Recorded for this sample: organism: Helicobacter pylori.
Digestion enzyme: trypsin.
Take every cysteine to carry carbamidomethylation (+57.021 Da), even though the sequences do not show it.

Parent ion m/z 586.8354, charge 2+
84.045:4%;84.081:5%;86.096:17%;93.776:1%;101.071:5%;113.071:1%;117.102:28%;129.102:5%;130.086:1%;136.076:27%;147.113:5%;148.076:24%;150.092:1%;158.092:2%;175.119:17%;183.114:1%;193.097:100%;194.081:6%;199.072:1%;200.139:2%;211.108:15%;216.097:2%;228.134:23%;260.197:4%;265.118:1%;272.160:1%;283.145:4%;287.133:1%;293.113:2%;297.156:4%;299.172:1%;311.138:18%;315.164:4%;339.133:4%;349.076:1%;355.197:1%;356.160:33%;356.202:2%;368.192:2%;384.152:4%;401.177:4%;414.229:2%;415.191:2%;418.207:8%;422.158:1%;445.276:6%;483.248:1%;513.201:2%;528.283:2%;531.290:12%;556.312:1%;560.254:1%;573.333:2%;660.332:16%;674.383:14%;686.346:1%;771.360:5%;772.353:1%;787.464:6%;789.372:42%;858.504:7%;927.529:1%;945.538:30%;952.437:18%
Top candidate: VQSALTQNALK - 99%
Chemical formula: C50H89N15O17
Error: +0.1 ppm
Share of listed intensity explained: 30%
Backbone bonds with an ion: 8 of 10
From protein: Flagellin A (flaA, P0A0S1)
Precursor neutral mass: 1171.656 Da
Termini: one end was not made by the enzyme
Residues the ladder does not order: V1-Q2, N8-A9
Peak identities: {"y(9)": 945.538, "b(2)": 228.134, "Imm-L/I": 86.096, "b(2)-NH3": 211.108, "y(6)": 674.383, "y(8)": 858.504, "y(7)": 787.464, "y(4)": 445.276, "Imm-K-NH3": 84.081, "y(1)-H2O": 129.102, "Imm-Q": 101.071, "y(1)": 147.113, "b(3)-H2O": 297.156, "Imm-Q-NH3": 84.045, "b(3)": 315.164, "y(2)": 260.197, "a(2)": 200.139, "int TQNA": 415.191, "y(5)": 573.333, "b(4)-H2O": 368.192, "y(1)-NH3": 130.086, "int SAL": 272.160, "int NAL": 299.172, "y(9)-H2O": 927.529, "int QSA": 287.133, "y(5)-NH3": 556.312}